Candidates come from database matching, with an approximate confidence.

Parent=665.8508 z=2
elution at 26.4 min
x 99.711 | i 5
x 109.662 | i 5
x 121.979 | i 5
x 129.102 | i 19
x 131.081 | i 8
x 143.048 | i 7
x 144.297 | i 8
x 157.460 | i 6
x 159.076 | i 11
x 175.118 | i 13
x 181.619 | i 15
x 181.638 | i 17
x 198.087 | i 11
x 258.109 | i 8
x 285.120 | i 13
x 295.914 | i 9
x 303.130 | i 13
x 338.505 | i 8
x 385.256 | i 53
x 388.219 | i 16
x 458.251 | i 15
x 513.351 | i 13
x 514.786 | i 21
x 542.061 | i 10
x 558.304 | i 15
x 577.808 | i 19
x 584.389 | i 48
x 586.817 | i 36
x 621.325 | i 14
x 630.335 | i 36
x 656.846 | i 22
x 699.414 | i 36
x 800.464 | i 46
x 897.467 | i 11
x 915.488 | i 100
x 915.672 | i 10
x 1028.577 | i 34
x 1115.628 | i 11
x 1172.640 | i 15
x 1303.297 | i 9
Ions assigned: y1 +R 175.118, y3 +PI 385.256, y4 +K 513.351, y5 +A 584.389, y6 +D 699.414, y7 +T 800.464, y8 +D 915.488, y8++ 458.251, y9 +L 1028.577, y9++ 514.786, y10++ +S 558.304, y11 +G 1172.640, y11++ 586.817, y12++ +S 630.335, b2 +AS 159.076, b4 +GS 303.130, y8-H2O 897.467, y11-H2O++ 577.808, y12-H2O++ 621.325, b3-H2O 198.087, b4-H2O 285.120, a2 131.081, p-H2O++ 656.846
Proposed sequence: ASGSLDTDAKPIR
Confidence in the match: 99%
PTMs: none; Mass error: -1.3 ppm; Share of listed intensity explained: 78%; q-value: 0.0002; Observed mass: 1329.687 Da; Order not shown by the fragments: P11-I12

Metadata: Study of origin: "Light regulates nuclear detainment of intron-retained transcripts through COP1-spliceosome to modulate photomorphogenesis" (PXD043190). Species: Arabidopsis thaliana. The proteins underwent trypsin digestion. The measurements used Orbitrap Fusion as the mass spectrometer and HCD for fragmentation.